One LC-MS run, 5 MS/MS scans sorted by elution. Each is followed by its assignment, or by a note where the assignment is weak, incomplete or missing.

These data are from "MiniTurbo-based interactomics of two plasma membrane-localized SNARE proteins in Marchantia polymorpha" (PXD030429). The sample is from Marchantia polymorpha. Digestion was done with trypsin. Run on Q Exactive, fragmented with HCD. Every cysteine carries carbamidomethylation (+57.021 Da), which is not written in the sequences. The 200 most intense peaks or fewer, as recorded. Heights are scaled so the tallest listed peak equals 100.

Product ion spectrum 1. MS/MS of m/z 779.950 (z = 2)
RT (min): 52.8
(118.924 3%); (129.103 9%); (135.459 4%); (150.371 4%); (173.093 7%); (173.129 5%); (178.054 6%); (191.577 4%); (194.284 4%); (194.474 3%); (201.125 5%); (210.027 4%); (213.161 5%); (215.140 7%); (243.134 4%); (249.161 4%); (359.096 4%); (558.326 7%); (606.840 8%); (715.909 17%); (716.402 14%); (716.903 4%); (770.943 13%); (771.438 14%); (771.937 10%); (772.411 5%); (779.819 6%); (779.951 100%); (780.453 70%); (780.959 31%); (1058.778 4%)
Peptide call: unidentified
Measured neutral mass: 1557.885 Da

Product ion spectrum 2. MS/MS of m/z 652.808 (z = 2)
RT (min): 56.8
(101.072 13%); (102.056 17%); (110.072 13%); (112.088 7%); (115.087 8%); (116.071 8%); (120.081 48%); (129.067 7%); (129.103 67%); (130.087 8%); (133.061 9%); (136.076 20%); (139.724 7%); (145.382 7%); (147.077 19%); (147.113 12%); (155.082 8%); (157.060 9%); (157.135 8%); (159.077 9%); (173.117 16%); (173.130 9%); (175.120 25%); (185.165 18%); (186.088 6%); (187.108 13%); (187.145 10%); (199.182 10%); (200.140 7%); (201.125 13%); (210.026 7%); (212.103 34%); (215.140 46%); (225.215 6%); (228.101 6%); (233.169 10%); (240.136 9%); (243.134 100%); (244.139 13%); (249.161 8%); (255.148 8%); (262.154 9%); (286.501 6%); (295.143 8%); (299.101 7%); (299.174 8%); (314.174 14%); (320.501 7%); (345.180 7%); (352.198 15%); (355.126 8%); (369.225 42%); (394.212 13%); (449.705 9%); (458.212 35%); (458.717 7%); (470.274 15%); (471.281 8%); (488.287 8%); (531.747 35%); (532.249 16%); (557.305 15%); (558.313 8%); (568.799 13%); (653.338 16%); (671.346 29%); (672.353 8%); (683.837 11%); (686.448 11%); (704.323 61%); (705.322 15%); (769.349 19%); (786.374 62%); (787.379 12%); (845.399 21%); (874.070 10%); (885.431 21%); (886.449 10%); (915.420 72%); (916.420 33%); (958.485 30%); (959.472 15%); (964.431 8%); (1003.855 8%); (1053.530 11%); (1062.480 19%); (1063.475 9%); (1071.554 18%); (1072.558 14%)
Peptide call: IEFPNPSEESR - 55%; or none of these - 45%
Measured neutral mass: 1303.601 Da
Fragment annotation:
102.056,imm E
112.088,imm R-NH3
120.081,imm F
175.120,y1
215.140,a2
243.134,b2
244.139,y2-H2O
262.154,y2
449.705,y8-NH3++
458.212,y8++
458.717,y8++ isotope
531.747,y9++
532.249,y9++ isotope
704.323,y6
705.322,y6 isotope
915.420,y8
916.420,y8 isotope
1062.480,y9
1063.475,y9 isotope
Another precursor seems to contribute: SKTIDQGDLLVDNSTPPR (3+), giving y3 369.225, y4 470.274, y5 557.305, y6 671.346, y7 786.374, b8 845.399, b9 958.485

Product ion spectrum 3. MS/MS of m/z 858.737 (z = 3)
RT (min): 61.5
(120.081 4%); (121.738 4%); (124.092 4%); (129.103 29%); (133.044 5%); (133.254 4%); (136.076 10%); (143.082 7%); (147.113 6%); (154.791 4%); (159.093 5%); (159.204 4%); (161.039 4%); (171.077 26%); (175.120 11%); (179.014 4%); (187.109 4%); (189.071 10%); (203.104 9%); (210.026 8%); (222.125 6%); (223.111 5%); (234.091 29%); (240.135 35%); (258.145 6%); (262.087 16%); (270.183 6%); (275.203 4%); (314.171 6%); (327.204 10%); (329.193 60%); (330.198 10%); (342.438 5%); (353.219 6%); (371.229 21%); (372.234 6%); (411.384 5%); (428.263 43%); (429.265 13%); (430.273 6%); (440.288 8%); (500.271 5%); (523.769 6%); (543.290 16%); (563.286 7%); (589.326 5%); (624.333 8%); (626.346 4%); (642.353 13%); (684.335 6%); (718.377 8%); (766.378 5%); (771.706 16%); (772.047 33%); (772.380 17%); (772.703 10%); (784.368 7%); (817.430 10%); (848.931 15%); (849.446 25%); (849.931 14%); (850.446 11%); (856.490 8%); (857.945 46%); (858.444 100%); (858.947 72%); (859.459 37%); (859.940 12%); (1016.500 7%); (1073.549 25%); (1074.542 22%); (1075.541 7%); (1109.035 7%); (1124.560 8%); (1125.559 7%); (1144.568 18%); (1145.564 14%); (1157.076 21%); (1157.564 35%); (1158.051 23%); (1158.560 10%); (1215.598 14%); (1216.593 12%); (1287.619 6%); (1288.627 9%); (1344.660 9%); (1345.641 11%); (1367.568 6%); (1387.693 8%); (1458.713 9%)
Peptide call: CTPPTHLWVDNEGSYVEEGQKK - 90%
Chemical formula: C112H168N30O38S | Species: Marchantia polymorpha | Measured neutral mass: 2573.189 Da | Residues whose order the peaks leave open: C1-T2, P3-D10, N11-E12, G13-Y15, E18-Q20
Fragment annotation:
129.103,y1-H2O
133.044,a1
136.076,imm Y
147.113,y1
159.093,imm W
234.091,a2
262.087,b2
275.203,y2
589.326,y5
684.335,y12++
718.377,y6
817.430,y7
1124.560,y10
1125.559,y10 isotope
1157.076,y20++
Another precursor seems to contribute: EKLEAAGCTLVDVPGR (2+), giving y1 175.120, b2 258.145, y3 329.193, b3 371.229, y4 428.263, b4 500.271, y5 543.290, b6 642.353, y8 856.490, y10 1073.549, y13 1344.660

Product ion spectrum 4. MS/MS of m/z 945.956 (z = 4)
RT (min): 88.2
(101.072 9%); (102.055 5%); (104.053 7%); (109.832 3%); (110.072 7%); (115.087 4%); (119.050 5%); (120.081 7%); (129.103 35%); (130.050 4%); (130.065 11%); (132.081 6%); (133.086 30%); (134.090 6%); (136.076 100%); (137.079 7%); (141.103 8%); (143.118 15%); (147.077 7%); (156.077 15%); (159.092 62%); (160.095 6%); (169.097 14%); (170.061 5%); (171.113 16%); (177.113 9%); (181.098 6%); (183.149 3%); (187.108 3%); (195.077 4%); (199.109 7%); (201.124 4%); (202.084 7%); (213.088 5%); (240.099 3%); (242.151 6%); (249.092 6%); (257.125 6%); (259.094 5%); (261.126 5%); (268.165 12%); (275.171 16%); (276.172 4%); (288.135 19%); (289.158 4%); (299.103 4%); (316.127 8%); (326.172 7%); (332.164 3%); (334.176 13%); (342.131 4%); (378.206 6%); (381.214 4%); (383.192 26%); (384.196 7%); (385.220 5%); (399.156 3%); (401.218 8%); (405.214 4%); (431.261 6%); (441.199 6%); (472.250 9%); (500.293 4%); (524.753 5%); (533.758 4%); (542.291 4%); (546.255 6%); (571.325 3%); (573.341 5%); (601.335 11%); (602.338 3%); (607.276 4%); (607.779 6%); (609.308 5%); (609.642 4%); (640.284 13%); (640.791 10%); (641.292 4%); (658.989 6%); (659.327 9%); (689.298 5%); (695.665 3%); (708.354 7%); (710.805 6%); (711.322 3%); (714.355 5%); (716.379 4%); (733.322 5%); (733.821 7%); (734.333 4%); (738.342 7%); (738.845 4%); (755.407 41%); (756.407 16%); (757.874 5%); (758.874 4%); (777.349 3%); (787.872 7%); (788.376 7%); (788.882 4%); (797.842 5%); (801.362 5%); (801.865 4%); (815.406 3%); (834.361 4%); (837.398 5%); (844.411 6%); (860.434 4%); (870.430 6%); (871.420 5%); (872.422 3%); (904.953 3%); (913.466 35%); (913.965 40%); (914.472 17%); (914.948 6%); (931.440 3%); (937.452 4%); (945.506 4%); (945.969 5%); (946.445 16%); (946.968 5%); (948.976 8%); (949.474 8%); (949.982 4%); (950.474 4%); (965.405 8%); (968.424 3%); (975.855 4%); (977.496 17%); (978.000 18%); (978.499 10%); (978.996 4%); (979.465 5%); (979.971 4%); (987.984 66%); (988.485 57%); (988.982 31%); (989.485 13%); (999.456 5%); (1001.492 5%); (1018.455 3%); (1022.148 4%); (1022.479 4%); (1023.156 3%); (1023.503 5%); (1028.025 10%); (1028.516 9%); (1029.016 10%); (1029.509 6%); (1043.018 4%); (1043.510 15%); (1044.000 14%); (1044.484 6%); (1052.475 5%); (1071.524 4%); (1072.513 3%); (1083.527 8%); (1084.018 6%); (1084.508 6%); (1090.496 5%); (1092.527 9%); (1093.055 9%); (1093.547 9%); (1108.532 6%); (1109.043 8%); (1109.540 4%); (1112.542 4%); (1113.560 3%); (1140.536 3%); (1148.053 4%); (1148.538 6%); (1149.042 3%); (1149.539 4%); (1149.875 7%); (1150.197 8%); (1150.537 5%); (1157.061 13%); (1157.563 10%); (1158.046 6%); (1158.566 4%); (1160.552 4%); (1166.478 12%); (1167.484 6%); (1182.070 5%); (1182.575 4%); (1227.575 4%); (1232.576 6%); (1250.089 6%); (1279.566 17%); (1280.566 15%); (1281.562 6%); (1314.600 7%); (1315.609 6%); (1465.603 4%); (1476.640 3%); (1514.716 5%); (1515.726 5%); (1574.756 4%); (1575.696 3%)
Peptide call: unidentified
Measured neutral mass: 3779.795 Da

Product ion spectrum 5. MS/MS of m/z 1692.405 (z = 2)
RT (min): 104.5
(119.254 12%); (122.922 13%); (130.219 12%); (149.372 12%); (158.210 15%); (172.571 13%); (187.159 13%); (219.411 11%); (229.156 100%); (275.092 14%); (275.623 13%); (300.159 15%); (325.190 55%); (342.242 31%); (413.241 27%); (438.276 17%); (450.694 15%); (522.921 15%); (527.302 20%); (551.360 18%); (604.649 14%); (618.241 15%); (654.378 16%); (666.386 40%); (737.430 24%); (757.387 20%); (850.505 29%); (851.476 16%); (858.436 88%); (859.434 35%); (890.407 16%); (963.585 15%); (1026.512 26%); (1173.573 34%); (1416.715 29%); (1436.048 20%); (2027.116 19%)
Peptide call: unknown
Measured neutral mass: 3382.795 Da